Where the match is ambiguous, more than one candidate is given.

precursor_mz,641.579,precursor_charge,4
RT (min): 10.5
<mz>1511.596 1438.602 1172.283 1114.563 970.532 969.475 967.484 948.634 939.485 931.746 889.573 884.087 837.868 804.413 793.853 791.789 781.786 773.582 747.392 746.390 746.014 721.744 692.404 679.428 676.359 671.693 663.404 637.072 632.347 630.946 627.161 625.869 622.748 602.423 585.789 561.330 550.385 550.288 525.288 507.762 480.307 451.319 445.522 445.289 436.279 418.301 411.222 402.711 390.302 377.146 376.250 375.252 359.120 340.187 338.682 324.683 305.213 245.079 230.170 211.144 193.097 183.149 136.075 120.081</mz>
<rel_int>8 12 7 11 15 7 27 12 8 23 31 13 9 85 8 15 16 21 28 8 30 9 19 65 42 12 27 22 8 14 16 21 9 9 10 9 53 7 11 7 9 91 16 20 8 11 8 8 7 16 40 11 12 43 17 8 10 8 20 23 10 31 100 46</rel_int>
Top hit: (+304.21)-AANDAGYFNDEMAPIEVK(+304.21)
Confidence: 99%
Chemical formula: C101[13C]14H177N23[15N]4O36S; Monoisotopic mass: 2562.2921 Da; Backbone bonds with an ion: 11 of 17; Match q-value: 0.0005; Source protein: 3-ketoacyl-CoA thiolase, mitochondrial (ACAA2, P42765); Residues: 192-209; Neutral mass: 2562.287 Da
Matched peaks: Y immonium = 136.075; y1 = 451.319; b6 = 804.413; y3 = 679.428; y2 = 550.385; F immonium = 120.081; internal-PIE = 340.187; b4 = 676.359; b1 = 376.250; y5 = 889.573; internal-PI-CO = 183.149; b5 = 747.392; b7 = 967.484; internal-PI = 211.144; parent-H2O++++ = 637.072; y5++ = 445.289; internal-FND = 377.146; internal-NDE = 359.120; b8 = 1114.563; whole tag = 305.213; b3 = 561.330; a7 = 939.485; y5-H2O++ = 436.279; internal-APIE = 411.222

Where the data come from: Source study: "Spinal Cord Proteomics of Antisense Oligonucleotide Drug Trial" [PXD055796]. Species sampled: Homo sapiens. Proteolytic enzyme: trypsin. Spectra were recorded on Orbitrap Astral using HCD fragmentation.